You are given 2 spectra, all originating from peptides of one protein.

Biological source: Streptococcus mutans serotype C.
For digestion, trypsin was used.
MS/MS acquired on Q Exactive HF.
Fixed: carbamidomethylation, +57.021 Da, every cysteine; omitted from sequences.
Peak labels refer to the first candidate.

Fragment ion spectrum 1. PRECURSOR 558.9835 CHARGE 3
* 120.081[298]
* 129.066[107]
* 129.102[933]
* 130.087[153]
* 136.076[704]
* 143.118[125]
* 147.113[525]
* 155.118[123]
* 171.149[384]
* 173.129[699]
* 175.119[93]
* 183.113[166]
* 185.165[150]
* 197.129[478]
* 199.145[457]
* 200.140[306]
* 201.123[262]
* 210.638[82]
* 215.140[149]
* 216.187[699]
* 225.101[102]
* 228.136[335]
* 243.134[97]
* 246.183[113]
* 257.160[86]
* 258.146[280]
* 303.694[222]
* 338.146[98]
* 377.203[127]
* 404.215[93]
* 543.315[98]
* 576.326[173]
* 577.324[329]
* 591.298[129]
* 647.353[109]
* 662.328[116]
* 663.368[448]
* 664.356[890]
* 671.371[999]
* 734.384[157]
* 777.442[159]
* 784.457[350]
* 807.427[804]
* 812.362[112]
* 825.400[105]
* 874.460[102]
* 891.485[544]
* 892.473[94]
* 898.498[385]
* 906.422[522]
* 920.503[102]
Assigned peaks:
ion	m/z
y1+	147.113
y3+	377.203
y5+	577.324
y6+	664.356
y7+	777.442
y8+	891.485
b5+	543.315
b7+	671.371
b8+	784.457
b9+	898.498
y1-H2O+	129.102
y1-NH3+	130.087
y2-H2O+	258.146
y8-NH3+	874.460
Peptide: KIATEAGINLSSLTQ[+0.9840]K - 95%

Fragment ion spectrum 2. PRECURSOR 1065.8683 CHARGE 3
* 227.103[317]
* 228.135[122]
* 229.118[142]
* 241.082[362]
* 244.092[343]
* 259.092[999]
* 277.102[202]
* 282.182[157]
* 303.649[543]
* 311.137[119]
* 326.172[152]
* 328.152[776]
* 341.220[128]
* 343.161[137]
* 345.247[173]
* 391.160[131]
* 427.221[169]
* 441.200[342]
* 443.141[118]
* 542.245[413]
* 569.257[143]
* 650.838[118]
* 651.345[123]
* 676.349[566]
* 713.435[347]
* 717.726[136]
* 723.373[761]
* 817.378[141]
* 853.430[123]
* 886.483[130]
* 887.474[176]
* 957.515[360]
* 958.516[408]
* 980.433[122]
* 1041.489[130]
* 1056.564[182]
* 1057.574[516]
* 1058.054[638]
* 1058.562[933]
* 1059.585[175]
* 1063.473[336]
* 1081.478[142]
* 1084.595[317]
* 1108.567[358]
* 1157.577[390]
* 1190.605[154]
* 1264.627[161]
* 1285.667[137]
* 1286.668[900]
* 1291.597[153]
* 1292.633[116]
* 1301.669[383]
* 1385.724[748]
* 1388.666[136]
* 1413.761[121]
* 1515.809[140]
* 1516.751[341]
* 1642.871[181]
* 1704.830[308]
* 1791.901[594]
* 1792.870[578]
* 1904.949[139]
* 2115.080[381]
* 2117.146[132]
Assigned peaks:
ion	m/z
y3+	345.247
y6+	713.435
y9+	1084.595
y11+	1286.668
y12+	1385.724
y13+	1516.751
y15+	1704.830
y16+	1791.901
y17+	1904.949
y19+	2115.080
y19++	1058.054
y20++	1108.567
b3+	328.152
b4+	427.221
b5+	542.245
b7+	817.378
b8+	980.433
b9+	1081.478
b11+	1291.597
b9-H2O+	1063.473
b16-H2O+	1792.870
PE internal	227.103
EV internal	229.118
DQ internal	244.092
FY internal	311.137
PEV internal	326.172
VDQ internal	343.161
DQF internal	391.160
PEVDQ internal	569.257
y19++ iso1	1058.562
Peptide: TPEVDQFYTPLLSSTMVSDELERPN[+0.9840]VVK - 95%

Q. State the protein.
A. Levansucrase (ftf, P11701).

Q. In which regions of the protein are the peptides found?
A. KIATEAGINLSSLTQK (159-174), TPEVDQFYTPLLSSTMVSDELERPNVVK (478-505).

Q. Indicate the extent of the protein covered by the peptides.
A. The sequence coverage is 44 of 795 residues, equal to 6%.